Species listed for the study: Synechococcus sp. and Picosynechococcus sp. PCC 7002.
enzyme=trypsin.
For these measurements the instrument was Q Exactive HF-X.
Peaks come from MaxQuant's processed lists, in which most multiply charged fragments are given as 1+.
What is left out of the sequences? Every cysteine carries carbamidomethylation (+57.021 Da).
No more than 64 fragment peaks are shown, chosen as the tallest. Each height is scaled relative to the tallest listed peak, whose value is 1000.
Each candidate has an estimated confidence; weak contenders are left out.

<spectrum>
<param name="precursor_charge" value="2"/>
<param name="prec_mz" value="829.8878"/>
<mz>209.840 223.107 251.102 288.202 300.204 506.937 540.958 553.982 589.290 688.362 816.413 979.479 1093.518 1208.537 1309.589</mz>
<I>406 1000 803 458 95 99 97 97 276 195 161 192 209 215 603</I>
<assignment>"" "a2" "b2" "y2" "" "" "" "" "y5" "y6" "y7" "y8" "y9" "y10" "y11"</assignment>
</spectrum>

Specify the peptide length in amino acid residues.
Residues: 14.

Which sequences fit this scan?
#1 SYVTDNYQVEGDLR [99%]

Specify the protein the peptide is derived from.
Small ribosomal subunit protein uS13 (rpsM, B1XJI6, Picosynechococcus sp.), residues 58 to 71.

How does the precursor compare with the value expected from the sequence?
The error is +1.6 ppm relative to the theoretical m/z of 829.8865.

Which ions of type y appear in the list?
y2, y5, y6, y7, y8, y9, y10 and y11.

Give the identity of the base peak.
The signal at m/z 223.107 is annotated a2: the first 2 residues (SY), charge 1+, minus CO.